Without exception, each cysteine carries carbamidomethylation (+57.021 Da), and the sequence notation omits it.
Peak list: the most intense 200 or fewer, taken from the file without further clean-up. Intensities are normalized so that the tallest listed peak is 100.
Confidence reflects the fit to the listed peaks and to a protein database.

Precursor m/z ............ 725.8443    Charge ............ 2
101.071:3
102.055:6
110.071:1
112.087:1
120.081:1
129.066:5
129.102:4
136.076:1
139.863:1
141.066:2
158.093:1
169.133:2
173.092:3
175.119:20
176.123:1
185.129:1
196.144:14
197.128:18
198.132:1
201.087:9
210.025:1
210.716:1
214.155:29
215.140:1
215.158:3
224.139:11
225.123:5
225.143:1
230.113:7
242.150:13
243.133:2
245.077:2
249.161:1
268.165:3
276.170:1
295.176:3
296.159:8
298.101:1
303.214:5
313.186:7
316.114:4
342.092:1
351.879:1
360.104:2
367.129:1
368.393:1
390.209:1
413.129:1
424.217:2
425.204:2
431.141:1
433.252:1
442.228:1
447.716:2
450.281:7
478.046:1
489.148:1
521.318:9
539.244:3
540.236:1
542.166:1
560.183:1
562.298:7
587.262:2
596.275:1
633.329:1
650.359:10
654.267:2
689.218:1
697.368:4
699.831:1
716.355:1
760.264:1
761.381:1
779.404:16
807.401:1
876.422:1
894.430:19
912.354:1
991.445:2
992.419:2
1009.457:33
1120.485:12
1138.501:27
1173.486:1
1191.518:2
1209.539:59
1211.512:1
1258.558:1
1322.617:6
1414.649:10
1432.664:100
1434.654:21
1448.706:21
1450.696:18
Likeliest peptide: QLAEDDEEAFKR, probability 0.99
PTMs: none
Molecular formula: C61H95N17O24
Theoretical neutral mass: 1449.6736 Da
Precursor mass error: +0.3 ppm
Explained intensity: 58%
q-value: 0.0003
Species: Nematostella vectensis
Assignments: y1 +R (175.12), y2 +K (303.21), y3 +F (450.28), y4 +A (521.32), y5 +E (650.36), y6 +E (779.40), y6²⁺ (390.21), y7 +D (894.43), y7²⁺ (447.72), y8 +D (1009.46), y9 +E (1138.50), y10 +A (1209.54), y11 +L (1322.62), b2 +QL (242.15), b3 +A (313.19), b4 +E (442.23), y1-NH3 (158.09), y3-NH3 (433.25), y5-NH3 (633.33), y7-H2O (876.42), y8-H2O (991.45), y9-H2O (1120.49), y10-H2O (1191.52), b2-H2O (224.14), b2-NH3 (225.12), b3-H2O (295.18), b3-NH3 (296.16), b4-H2O (424.22), b4-NH3 (425.20), b5-H2O (539.24), b6-H2O (654.27), b8-H2O (912.35), b11-H2O (1258.56), a1 (101.07), a2 (214.16), internal-AE-CO (173.09), internal-LA (185.13), internal-AE (201.09), internal-ED (245.08), internal-FK (276.17), internal-AED-H2O (298.10), internal-AED (316.11), internal-EDD-H2O (342.09), internal-EDD (360.10), internal-AEDD (431.14), internal-EDDE (489.15), immonium E (102.06), immonium R-NH3 (112.09), immonium F (120.08), y1+i (176.12), a2+i (215.16), b2-H2O+i (225.14)

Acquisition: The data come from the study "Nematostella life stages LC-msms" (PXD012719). Taxonomy: Nematostella vectensis. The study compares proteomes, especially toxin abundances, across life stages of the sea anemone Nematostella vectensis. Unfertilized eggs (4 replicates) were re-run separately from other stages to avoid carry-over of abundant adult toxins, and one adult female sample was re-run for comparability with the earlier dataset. Protein digestion was performed with trypsin. The instrument was Q Exactive. Where isotope peaks gave a fragment's charge, it was converted to its singly charged m/z.